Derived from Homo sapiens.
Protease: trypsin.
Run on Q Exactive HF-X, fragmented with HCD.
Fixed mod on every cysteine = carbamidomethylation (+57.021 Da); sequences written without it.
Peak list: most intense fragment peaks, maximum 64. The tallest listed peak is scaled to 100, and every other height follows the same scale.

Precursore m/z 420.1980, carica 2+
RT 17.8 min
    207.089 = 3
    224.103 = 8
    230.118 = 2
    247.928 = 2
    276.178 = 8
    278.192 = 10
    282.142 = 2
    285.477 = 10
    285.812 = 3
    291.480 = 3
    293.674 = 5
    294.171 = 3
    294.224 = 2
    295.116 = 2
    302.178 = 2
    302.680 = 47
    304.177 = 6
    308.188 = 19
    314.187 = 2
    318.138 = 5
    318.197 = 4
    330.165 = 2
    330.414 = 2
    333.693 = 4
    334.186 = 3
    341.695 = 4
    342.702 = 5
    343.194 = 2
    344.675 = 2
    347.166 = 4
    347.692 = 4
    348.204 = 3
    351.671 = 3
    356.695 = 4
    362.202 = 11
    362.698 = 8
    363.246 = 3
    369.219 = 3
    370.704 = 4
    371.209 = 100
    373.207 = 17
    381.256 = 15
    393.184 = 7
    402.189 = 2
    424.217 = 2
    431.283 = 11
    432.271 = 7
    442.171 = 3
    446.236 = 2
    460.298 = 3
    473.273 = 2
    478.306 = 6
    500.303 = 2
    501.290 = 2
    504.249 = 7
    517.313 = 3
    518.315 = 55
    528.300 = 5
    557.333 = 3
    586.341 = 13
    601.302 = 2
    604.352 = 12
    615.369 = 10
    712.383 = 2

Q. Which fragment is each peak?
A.
318.197 y(2)+ +R[+6.0201]H
431.283 y(3)+ +L
518.315 y(4)+ +S
615.369 y(5)+ +P
308.188 y(5)++
500.303 y(4)-H2O+
501.290 y(4)-NH3+
342.702 y(6)-H3PO4++
224.103 b(3)-H3PO4+
424.217 b(5)-H3PO4+
586.341 b(6)-H3PO4+
293.674 b(6)-H3PO4++
371.209 precursor-H3PO4++
363.246 int SLR[+6.0201]
460.298 int PSLR[+6.0201]

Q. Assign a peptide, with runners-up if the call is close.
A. GS[+79.9663]PSLR[+6.0201]H - 0.99